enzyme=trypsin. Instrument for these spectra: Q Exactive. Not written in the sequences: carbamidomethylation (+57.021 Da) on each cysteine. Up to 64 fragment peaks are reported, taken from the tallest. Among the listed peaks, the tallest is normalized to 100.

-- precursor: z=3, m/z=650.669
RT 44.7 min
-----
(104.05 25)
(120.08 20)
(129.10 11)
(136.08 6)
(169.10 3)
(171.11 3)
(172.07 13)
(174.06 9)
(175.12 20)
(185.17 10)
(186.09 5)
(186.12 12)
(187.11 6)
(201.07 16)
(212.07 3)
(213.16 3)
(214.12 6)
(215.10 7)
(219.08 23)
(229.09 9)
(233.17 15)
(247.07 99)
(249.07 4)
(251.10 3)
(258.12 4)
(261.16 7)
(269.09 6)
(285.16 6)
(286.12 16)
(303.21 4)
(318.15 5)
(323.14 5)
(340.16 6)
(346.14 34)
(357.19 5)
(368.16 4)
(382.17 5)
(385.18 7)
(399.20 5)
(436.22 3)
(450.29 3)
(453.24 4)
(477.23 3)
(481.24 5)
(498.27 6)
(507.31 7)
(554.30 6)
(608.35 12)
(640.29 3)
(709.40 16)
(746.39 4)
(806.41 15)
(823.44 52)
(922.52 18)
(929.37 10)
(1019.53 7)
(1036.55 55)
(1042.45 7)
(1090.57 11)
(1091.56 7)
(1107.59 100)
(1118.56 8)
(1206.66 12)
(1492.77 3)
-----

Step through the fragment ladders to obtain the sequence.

Neutral mass 1948.985 Da (precursor m/z 650.669, 3+).

Take water plus a proton (19.018) as the start and read the y series from the C-terminus:
y1 175.12: +156.10 = R
y2 303.21: +128.09 = K
y3 450.29: +147.08 = F
y4 507.31: +57.02 = G
y5 608.35: +101.04 = T
y6 709.40: +101.05 = T
y7 823.44: +114.04 = N
y8 922.52: +99.08 = V
y9 1036.55: +114.03 = N
y10 1107.59: +71.04 = A
y11 1206.66: +99.07 = V
Step from the final y ion to the whole peptide (MH+): 743.33 = a gap, left open

b series, read from the N-terminus, starting from a proton (1.007):
b2 247.07: +246.06 = a mass that would fit D + M
b3 346.14: +99.07 = V

The complement of y 1206.66 lies 398.20 from b 346.14: a gap, left open

That gives {246.06}V{398.20}VANVNTTGFKR; these steps do not settle the rest.

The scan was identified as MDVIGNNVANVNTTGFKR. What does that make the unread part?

246.06 Da is MD, whose residues add up to 246.067.
398.20 Da is IGNN, whose residues add up to 398.191.
The peptide's calculated mass is 1948.979 Da.

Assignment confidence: 0.99
Explained peaks: 1107.59 y10, 247.07 b2, 1036.55 y9, 823.44 y7, 346.14 b3, 104.05 Imm-M, 219.08 a2, 175.12 y1, 120.08 Imm-F, 922.52 y8, 286.12 internal GNN, 709.40 y6, 806.41 y7-NH3, 172.07 internal GN, 1206.66 y11, 608.35 y5, 186.12 internal NV-CO, 1090.57 y10-NH3, 185.17 internal VI-CO, 229.09 internal NN, 215.10 internal DV, 1019.53 y9-NH3, 507.31 y4, 385.18 internal GNNV, 214.12 internal NV, 187.11 internal DV-CO, 554.30 y10++, 285.16 internal IGN, 318.15 a3, 186.09 internal AN, 399.20 internal IGNN, 453.24 y8-NH3++, 303.21 y2, 746.39 y14++, 213.16 internal VI, 171.11 internal IG, 450.29 y3